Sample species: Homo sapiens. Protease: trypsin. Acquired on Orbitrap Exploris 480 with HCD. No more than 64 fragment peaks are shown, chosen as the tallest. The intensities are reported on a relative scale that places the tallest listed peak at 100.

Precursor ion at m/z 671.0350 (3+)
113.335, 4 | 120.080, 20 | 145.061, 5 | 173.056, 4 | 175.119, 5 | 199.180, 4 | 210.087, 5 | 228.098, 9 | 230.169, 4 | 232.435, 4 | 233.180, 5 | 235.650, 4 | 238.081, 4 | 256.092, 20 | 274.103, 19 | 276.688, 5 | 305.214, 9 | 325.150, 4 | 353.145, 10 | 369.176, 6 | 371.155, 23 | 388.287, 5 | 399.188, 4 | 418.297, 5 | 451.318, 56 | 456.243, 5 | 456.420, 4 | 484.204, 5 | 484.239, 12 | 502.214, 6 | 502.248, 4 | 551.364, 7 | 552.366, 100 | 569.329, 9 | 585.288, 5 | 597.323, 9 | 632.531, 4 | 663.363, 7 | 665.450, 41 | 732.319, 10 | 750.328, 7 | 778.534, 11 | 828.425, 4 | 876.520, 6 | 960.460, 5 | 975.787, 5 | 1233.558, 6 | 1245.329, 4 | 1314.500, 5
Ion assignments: 552.366 (y2); 451.318 (y1); 665.450 (y3); 371.155 (internal PGSE); 120.080 (F immonium); 256.092 (b3-18); 274.103 (b3); 484.239 (internal PGSEL); 778.534 (y4); 732.319 (b7-18); 597.323 (internal PGSELL); 305.214 (tag ion); 750.328 (b7); 369.176 (b4-18); 1233.558 (b12); 502.214 (b5); 145.061 (a2); 484.204 (b5-18); 276.688 (y2^2+); 173.056 (b2)
Ranking:
- DGTIDFTPGSELLITK(tmtpro) | high
Elemental formula: C84[13C]7H148N18[15N]2O30; Cleavages seen: 8 of 15; Protein match: Unconventional myosin-Ic (MYO1C, O00159); Protein positions: 1032-1047; Protein's organism: Homo sapiens; Measured neutral mass: 2010.083 Da